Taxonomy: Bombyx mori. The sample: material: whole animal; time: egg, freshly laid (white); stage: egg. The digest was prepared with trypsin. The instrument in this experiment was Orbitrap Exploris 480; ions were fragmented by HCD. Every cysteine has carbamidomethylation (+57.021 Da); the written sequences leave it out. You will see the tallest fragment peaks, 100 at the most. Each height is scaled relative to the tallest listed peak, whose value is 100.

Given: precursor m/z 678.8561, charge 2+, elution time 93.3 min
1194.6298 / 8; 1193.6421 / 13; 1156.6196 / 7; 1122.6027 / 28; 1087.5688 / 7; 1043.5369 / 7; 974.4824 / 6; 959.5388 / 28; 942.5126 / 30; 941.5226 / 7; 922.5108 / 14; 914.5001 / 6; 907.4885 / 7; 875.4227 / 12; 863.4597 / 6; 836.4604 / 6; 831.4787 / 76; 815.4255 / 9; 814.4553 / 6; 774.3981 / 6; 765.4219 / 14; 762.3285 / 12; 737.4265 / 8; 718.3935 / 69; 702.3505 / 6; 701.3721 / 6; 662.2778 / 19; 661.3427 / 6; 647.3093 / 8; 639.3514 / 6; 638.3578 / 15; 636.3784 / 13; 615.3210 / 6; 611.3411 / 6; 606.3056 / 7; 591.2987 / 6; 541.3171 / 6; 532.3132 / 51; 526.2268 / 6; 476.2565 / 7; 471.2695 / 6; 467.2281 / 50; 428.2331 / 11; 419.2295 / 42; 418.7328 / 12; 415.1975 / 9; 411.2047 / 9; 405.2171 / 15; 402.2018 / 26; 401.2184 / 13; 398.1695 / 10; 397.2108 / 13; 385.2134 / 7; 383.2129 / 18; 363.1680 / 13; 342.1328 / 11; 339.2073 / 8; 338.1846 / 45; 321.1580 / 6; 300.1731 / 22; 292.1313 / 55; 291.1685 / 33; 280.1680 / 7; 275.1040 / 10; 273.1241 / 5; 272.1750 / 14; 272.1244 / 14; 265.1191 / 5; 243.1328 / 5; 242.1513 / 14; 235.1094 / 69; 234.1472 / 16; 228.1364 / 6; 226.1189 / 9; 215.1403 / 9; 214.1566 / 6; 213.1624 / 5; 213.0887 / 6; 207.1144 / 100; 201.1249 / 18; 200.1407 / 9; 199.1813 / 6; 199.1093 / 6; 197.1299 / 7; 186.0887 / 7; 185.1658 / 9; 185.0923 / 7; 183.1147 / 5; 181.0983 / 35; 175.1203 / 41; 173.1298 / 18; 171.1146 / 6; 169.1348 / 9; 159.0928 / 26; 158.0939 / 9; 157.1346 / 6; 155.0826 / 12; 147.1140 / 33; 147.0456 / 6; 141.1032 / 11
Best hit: YAYQLWLQGSK (99%)
Formula: C65H93N15O17; Precursor mass error: +7.6 ppm; Intensity explained: 54%; Bonds covered: 10 of 10; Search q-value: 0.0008; Observed mass: 1355.698 Da
Interpreted peaks:
147.11,y1
158.09,internal QG-CO
159.09,imm(W)
186.09,internal QG
207.11,a2
214.16,internal QL-CO
234.15,y2
235.11,b2
242.15,internal QL
291.17,y3
292.13,internal YQ
300.17,internal LW
363.17,internal AYQ
398.17,b3
401.22,y4-H2O
402.20,y4-NH3
405.22,internal YQL
419.23,y4
428.23,internal QLW
471.27,y8-H2O 2+
476.26,internal AYQL
532.31,y5
541.32,internal QLWL
591.30,internal YQLW
701.37,y6-NH3
718.39,y6
814.46,y7-NH3
831.48,y7
941.52,y8-H2O
942.51,y8-NH3
959.54,y8
1122.60,y9
1193.64,y10